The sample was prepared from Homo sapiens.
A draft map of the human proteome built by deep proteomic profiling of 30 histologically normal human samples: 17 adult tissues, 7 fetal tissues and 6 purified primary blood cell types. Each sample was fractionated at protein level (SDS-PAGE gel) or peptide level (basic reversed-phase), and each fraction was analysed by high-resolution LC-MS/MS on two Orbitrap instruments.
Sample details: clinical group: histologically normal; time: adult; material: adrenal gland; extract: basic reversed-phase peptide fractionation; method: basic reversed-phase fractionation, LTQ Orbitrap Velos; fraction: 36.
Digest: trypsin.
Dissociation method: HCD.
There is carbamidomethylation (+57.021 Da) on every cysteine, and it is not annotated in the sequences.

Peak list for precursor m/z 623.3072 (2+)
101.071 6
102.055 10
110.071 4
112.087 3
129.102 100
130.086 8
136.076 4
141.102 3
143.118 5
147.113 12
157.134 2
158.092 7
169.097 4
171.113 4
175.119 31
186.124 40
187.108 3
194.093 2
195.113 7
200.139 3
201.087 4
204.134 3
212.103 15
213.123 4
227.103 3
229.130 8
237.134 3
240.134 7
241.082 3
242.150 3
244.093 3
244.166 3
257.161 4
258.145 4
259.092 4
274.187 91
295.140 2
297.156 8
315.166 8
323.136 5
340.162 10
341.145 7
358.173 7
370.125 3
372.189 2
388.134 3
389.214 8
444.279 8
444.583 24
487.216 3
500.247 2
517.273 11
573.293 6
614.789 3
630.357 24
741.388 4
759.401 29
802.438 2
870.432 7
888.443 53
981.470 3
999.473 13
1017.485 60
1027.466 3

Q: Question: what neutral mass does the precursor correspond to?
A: 1244.600 Da, obtained as 2 × (m/z − 1.00728).

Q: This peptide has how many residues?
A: A total of 10 residues.

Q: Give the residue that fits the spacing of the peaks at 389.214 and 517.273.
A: Measured gap 128.059 versus residue mass 128.059: a match to glutamine (Q).

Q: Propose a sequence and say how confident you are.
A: {"[+43.0058]-GKEEELQDVR": "very strong, 99%"}

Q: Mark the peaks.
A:
ion	m/z
y2	274.19
y8	1017.49
y7	888.44
y1	175.12
y6	759.40
y5	630.36
b2-NH3	212.10
y8-H2O	999.47
y4	517.27
Imm-E	102.06
b3-H2O	340.16
y3	389.21
b2	229.13
b3	358.17
b3-NH3	341.15
y1-NH3	158.09
int KE-H2O	240.13
y7-H2O	870.43
y9(2+)	573.29
Imm-Q	101.07
y6-H2O	741.39
y2-NH3	257.16
int EE	259.09
int KE	258.15
b4	487.22
int EEE	388.13
p-NH3(2+)	614.79
Imm-R-NH3	112.09
int LQ	242.15
int QD	244.09
int EE-H2O	241.08
int EEE-H2O	370.13
y3-NH3	372.19
y4-NH3	500.25

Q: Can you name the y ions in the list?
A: y1, y2, y3, y4, y5, y6, y7, y8 and y9.

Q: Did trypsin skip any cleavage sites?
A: After K2; 1 in total.

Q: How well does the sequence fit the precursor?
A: The mass error is +0.1 ppm, as the calculated m/z is 623.3071.